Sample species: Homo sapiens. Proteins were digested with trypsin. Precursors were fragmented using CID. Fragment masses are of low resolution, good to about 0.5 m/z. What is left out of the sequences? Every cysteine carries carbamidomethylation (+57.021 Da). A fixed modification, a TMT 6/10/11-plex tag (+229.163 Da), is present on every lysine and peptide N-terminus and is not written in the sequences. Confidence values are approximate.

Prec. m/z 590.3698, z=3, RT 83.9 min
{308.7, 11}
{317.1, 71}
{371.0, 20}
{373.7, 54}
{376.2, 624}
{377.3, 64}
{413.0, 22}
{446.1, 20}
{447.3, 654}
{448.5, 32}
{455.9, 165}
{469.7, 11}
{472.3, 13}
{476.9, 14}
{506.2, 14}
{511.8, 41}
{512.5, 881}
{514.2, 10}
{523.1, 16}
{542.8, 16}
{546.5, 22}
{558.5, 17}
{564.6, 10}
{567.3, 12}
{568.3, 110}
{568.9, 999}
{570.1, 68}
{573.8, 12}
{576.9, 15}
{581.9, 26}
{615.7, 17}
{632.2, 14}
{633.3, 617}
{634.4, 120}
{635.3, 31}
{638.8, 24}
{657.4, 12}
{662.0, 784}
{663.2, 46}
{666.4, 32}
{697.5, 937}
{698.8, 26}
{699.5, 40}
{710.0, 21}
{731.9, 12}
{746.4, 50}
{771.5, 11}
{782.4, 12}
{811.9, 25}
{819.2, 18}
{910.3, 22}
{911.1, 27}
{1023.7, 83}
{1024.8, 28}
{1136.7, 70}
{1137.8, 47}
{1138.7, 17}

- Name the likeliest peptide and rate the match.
  IEIPEVLLWAK, probability 0.99

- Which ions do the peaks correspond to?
  y3^2+ 317.1 | y4^2+ 373.7 | y1 376.2 | y1 iso1 377.3 | y2 447.3 | y2 iso1 448.5 | b6^2+ 455.9 | b7^2+ 512.5 | b8^2+ 568.9 | y3 633.3 | y3 iso1 634.4 | b9^2+ 662.0 | b10^2+ 697.5 | y4 746.4 | b7 1023.7 | b7 iso1 1024.8 | b8 1136.7 | b8 iso1 1137.8

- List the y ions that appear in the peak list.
  y1, y2, y3 and y4.